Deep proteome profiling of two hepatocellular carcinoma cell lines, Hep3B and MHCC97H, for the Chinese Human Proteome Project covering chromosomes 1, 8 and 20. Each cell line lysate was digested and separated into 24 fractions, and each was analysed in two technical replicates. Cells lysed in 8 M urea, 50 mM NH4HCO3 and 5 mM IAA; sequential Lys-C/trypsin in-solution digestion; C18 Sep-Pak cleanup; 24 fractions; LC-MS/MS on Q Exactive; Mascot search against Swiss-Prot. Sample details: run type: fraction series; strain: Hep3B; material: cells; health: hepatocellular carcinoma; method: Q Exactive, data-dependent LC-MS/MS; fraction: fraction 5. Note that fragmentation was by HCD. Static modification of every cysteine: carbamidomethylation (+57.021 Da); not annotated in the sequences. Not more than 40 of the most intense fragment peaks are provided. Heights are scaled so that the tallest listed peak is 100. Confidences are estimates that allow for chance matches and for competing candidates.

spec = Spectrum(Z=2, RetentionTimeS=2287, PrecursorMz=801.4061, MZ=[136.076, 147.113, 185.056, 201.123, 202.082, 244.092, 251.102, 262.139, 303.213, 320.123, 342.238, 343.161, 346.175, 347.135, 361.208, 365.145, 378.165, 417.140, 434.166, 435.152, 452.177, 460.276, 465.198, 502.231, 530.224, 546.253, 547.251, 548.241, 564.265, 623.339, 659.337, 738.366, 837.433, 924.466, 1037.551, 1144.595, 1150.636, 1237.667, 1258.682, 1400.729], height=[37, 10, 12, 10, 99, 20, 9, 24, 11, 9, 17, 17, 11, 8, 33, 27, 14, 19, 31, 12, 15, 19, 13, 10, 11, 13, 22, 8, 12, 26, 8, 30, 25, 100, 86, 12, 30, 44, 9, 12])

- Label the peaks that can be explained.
  - 136.076: Y immonium
- 147.113: y1
- 185.056: b2-NH3
- 201.123: internal SL
- 202.082: b2
- 251.102: internal YS
- 262.139: y2
- 347.135: b3-H2O
- 361.208: y3
- 365.145: b3
- 378.165: internal VDY
- 434.166: b4-H2O
- 435.152: b4-NH3
- 452.177: b4
- 460.276: y4
- 465.198: internal SVDY
- 547.251: b5-H2O
- 623.339: y5
- 738.366: y6
- 837.433: y7
- 924.466: y8
- 1037.551: y9
- 1150.636: y10
- 1237.667: y11
- 1400.729: y12

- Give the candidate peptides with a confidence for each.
  SNYSLLSVDYVVDK
Match probability: 0.99
Next best: none in contention